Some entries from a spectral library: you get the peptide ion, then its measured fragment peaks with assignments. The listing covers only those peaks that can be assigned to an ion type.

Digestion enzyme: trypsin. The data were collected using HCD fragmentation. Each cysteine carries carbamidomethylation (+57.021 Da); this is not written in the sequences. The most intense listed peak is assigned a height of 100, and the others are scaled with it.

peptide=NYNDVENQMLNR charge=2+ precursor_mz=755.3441
175.119;20 [y1],
230.078;13 [int ND],
250.119;100 [a2],
261.088;11 [b2-NH3],
278.114;36 [b2],
289.163;19 [y2],
329.146;4 [int NDV],
375.132;9 [b3-NH3],
392.158;8 [b3],
393.139;10 [int YND],
402.248;13 [y3],
490.159;9 [b4-NH3],
507.185;17 [b4],
533.288;21 [y4],
644.319;4 [y5-NH3],
775.391;45 [y6],
886.428;7 [y7-H2O],
887.413;10 [y7-NH3],
904.433;76 [y7],
1003.505;41 [y8],
1101.513;5 [y9-NH3],
1118.527;41 [y9],
1215.551;16 [y10-NH3],
1232.575;69 [y10]
Match confidence: 0.99

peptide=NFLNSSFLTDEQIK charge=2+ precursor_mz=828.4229
200.140;17 [int LN-CO],
228.135;16 [int LN],
234.124;100 [a2],
260.199;7 [y2],
262.119;52 [b2],
315.166;5 [int LNS],
357.192;9 [b3-H2O],
375.203;43 [b3],
388.256;7 [y3],
474.186;8 [int TDEQ],
499.291;6 [y4-H2O],
517.300;17 [y4],
632.324;13 [y5],
733.375;25 [y6],
846.454;27 [y7],
993.523;21 [y8],
1080.557;22 [y9],
1167.581;25 [y10],
1264.617;10 [y11-NH3],
1281.629;44 [y11],
1377.698;7 [y12-NH3],
1394.713;22 [y12]
Match confidence: 0.99

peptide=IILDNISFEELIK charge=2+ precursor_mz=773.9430
199.181;100 [a2],
227.176;55 [b2],
229.119;9 [int LD],
260.198;9 [y2],
343.160;20 [int LDN],
456.244;10 [int ILDN],
493.192;11 [int SFEE],
502.324;11 [y4],
778.431;11 [y6],
865.473;54 [y7],
978.552;9 [y8],
1092.598;15 [y9],
1207.621;30 [y10],
1320.695;46 [y11]
Match confidence: 0.99